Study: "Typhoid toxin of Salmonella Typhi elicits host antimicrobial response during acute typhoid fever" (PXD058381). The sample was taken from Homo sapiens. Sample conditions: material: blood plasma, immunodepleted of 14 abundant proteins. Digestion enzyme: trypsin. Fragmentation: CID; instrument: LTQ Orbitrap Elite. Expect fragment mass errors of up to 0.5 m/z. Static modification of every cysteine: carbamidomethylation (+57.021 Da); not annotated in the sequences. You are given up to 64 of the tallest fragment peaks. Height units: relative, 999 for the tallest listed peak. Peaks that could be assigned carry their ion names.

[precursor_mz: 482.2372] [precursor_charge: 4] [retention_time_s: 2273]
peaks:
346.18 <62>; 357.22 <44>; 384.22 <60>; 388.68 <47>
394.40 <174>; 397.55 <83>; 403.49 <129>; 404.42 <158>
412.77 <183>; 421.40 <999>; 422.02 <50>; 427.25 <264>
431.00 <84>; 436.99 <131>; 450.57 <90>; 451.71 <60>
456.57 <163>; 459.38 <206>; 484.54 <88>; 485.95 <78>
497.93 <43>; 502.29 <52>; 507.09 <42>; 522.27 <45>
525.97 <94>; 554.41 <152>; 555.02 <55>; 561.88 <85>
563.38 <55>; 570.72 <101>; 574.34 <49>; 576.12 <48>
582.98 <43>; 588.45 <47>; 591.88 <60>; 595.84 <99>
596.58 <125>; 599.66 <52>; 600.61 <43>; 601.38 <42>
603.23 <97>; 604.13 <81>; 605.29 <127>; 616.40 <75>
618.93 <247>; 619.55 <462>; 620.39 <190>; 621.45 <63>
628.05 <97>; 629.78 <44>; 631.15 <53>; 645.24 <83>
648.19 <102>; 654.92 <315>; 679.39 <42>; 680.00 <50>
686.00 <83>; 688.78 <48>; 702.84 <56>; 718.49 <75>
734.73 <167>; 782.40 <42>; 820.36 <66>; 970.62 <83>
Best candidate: no confident match
Precursor neutral mass: 1924.920 Da